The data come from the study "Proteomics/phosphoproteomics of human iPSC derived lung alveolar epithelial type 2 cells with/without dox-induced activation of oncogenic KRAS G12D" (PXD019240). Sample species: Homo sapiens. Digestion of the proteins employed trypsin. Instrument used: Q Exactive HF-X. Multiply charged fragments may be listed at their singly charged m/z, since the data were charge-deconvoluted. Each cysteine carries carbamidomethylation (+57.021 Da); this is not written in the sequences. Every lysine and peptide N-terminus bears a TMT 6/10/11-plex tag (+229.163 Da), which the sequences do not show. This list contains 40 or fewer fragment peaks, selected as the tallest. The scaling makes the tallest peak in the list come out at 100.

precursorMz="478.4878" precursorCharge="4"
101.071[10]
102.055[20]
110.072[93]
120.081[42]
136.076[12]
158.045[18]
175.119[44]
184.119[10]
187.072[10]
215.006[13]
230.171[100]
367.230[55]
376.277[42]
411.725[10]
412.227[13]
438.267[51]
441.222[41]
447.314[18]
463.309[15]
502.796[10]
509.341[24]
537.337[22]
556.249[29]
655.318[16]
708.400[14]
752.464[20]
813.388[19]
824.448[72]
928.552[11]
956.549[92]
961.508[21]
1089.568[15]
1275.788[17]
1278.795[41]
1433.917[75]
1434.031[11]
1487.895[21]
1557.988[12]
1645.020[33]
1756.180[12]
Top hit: HAVGNNEFGTVDHER
Posterior probability: 0.99
Modified residues: only the fixed ones | Precursor error: -0.7 ppm | From protein: [Pyruvate dehydrogenase [acetyl-transferring]]-phosphatase 1, mitochondrial (PDP1, Q9P0J1) | Residues: 485-499 | Taxon: Homo sapiens | Stretches of unproven order: G4-N5, E7-F8, G9-T10, H13-E14
Peaks accounted for:
175.12: y1
441.22: y3
556.25: y4
655.32: y5
813.39: y7
367.23: b1
184.12: b1^2+
438.27: b2
537.34: b3
708.40: b5
411.73: b6^2+
509.34: a3
102.06: immonium E
110.07: immonium H
120.08: immonium F
230.17: whole tag